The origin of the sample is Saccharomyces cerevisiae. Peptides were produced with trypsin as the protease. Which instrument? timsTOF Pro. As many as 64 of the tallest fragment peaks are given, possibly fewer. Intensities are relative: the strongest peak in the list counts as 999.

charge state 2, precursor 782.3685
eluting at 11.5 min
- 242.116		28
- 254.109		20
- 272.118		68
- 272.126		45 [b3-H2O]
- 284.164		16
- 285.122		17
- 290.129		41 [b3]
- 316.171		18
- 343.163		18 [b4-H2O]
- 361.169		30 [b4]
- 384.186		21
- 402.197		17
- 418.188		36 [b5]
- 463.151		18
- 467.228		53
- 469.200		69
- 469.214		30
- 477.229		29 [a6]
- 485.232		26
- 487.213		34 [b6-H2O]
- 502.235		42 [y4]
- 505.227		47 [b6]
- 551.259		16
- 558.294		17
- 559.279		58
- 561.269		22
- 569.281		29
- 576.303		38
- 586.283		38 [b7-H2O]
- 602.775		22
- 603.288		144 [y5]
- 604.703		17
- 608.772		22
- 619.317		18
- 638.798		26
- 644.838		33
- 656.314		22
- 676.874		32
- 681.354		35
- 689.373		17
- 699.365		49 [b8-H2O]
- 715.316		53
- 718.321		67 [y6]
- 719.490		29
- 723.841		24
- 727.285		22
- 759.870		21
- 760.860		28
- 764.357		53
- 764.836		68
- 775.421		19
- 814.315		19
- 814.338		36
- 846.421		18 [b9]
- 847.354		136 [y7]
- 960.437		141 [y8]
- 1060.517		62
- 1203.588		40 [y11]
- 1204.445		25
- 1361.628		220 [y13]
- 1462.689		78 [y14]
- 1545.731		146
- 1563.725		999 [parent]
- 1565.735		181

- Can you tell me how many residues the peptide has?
  15 residues.

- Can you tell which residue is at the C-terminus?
  It is lysine (K).

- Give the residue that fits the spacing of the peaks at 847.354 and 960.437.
  Subtraction gives 113.083, which matches the residue mass of leucine or isoleucine (L/I) (113.084).

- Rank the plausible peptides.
  * TTSAGSVLEDTSMHK	0.99

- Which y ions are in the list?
  y4, y5, y6, y7, y8, y11, y13 and y14.

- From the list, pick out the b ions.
  b3, b4, b5, b6 and b9.